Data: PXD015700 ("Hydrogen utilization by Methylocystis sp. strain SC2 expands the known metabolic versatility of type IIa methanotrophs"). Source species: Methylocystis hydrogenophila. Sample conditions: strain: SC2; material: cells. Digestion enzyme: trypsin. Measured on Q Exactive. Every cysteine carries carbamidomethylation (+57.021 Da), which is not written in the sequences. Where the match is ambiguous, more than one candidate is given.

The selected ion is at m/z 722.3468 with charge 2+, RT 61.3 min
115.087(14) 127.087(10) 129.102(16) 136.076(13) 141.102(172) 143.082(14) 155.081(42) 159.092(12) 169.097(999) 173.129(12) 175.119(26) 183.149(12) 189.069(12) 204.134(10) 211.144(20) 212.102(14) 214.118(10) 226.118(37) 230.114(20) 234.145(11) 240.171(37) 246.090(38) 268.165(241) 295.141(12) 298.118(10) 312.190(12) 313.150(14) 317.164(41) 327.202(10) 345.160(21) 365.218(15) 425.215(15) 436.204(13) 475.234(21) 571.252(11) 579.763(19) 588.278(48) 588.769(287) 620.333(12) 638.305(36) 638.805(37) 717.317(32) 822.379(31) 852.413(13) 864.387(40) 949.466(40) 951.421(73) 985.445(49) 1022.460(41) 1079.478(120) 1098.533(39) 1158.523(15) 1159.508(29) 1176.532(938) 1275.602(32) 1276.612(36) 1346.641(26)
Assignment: PAVPGASFEYSYR - 99%
Calculated monoisotopic mass: 1442.6830 Da; Precursor error: -2.8 ppm; Intensity explained: 86%; Bonds covered: 11 of 12; Measured neutral mass: 1442.679 Da; Residues whose order the peaks leave open: S11-Y12
Identified fragments: 127.087 [internal-PG-CO], 136.076 [immonium Y], 141.102 [a2], 155.081 [internal-PG], 169.097 [b2], 175.119 [y1], 226.118 [internal-PGA], 240.171 [a3], 268.165 [b3], 313.150 [internal-PGAS], 365.218 [b4], 425.215 [y3], 571.252 [y4-NH3], 579.763 [y10-H2O²⁺], 588.278 [y4], 588.769 [y10²⁺], 638.305 [y11²⁺], 638.805 [y11²⁺ isotope], 717.317 [y5], 864.387 [y6], 951.421 [y7], 1022.460 [y8], 1079.478 [y9], 1158.523 [y10-H2O], 1159.508 [y10-NH3], 1176.532 [y10], 1275.602 [y11], 1276.612 [y11 isotope], 1346.641 [y12]